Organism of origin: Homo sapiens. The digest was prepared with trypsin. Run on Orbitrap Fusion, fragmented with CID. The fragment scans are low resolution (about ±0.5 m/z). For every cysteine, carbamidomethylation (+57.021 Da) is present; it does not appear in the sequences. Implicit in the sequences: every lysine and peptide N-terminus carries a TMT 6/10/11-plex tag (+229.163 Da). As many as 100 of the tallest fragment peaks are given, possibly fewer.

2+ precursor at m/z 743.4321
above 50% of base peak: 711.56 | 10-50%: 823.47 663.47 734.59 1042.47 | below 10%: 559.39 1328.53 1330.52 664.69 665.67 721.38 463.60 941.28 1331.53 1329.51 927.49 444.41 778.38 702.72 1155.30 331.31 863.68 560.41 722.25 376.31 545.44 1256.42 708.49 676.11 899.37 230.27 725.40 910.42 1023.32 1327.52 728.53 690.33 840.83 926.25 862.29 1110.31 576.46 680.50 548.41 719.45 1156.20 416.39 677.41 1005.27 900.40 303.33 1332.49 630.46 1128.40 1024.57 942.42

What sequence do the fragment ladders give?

The precursor sits at m/z 743.4321 with charge 2+, so the neutral mass is 1484.850 Da.

y series (read from the C-terminus; start 19.018, water plus a proton):
y1 376.31: +357.29 = K(+229.16)
y3 576.46: +200.15 = a gap that may be A + E, or L/I + S, or T + V (this step gives no order)
y4 663.47: +87.01 = S
y5 778.38: +114.91 = D
y7 1042.47: +264.09 = a gap that may be T + Y (this step gives no order)
Intact peptide (MH+) less the final y ion: 443.39 = a gap that may be D + V, or L/I + T, after taking off the terminal +229.16 (this step gives no order)

In the b series, reading runs from the N-terminus and begins at a proton (1.007):
b1 331.31: +330.30 = T with the terminal +229.16
b2 444.41: +113.10 = L/I
b3 545.44: +101.03 = T
b4 708.49: +163.05 = Y
b5 823.47: +114.98 = D
b6 910.42: +86.95 = S
The gap from the last b ion to the whole peptide (MH+, less water) is 557.43, which corresponds to a gap, left open

Together the steps give TLTYDS{200.15}K, with each open stretch written as its mass. Leu and Ile weigh the same, so both are written L.

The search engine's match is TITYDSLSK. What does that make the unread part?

- LS: calculated 200.116, observed 200.15
Calculated mass 1484.849 Da; observed 1484.850 Da.

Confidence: 99%
Ions assigned:
- b5, 823.47
- y4, 663.47
- prec-H2O^2+, 734.59
- y7, 1042.47
- y3-NH3, 559.39
- b2, 444.41
- y5, 778.38
- b1, 331.31
- y1, 376.31
- b3, 545.44
- b4, 708.49
- b6, 910.42
- b4-H2O, 690.33
- y3, 576.46